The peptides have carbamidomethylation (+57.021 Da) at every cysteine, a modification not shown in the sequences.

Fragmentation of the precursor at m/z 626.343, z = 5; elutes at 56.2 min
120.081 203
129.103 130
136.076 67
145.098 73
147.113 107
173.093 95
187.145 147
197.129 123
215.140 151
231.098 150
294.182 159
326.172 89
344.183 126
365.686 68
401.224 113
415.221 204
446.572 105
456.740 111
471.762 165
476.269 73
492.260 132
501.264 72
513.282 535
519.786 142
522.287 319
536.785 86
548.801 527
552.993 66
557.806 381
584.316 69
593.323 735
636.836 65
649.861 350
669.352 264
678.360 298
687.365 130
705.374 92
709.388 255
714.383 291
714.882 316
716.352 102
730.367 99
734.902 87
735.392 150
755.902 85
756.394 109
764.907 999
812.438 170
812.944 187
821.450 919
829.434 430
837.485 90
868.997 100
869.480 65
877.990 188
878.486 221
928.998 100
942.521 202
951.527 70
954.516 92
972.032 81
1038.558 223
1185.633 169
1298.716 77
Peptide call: LPHHSSAVITAASTLLTELFSNKGSGTLFK (0.99)
Molecular formula: C141H227N37O43; Theoretical neutral mass: 3126.6713 Da; Share of listed intensity explained: 88%; Bonds covered: 19 of 29; Source protein: N-acetylglutamate synthase, mitochondrial (NAGS, Q8N159); Location: 343-372; Protein's organism: Homo sapiens; Observed mass: 3126.679 Da; Residues the ladder does not order: L1-A7, G24-L28
Matched peaks:
| m/z | ion |
|---|---|
| 120.081 | imm F |
| 129.103 | y_1-H2O |
| 145.098 | TA-CO internal |
| 147.113 | y_1 |
| 173.093 | TA internal |
| 187.145 | IT-CO internal |
| 197.129 | IT-H2O internal |
| 215.140 | IT internal |
| 231.098 | TE internal |
| 294.182 | y_2 |
| 326.172 | LTE-H2O internal |
| 344.183 | LTE internal |
| 365.686 | b_7(2+) |
| 415.221 | b_8(2+) |
| 471.762 | b_9(2+) |
| 476.269 | y_9(2+) |
| 513.282 | b_10-H2O(2+) |
| 519.786 | y_10(2+) |
| 522.287 | b_10(2+) |
| 548.801 | b_11-H2O(2+) |
| 557.806 | b_11(2+) |
| 584.316 | b_12-H2O(2+) |
| 593.323 | b_12(2+) |
| 636.836 | b_13(2+) |
| 649.861 | y_12(2+) |
| 678.360 | b_14-H2O(2+) |
| 687.365 | b_14(2+) |
| 705.374 | y_13-H2O(2+) |
| 709.388 | y_7 |
| 714.383 | y_13(2+) |
| 714.882 | y_13(2+) iso1 |
| 730.367 | b_7 |
| 734.902 | b_15-H2O(2+) |
| 755.902 | y_14-H2O(2+) |
| 756.394 | y_14-NH3(2+) |
| 764.907 | y_14(2+) |
| 812.438 | y_15-H2O(2+) |
| 812.944 | y_15-NH3(2+) |
| 821.450 | y_15(2+) |
| 829.434 | b_8 |
| 837.485 | y_8 |
| 869.480 | y_16-NH3(2+) |
| 877.990 | y_16(2+) |
| 878.486 | y_16(2+) iso1 |
| 942.521 | b_9 |
| 951.527 | y_9 |
| 972.032 | b_19(2+) |
| 1038.558 | y_10 |
| 1185.633 | b_12 |
| 1298.716 | y_12 |

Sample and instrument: The sample comes from Homo sapiens. Proteins were cut into peptides with trypsin. Fragmentation = HCD.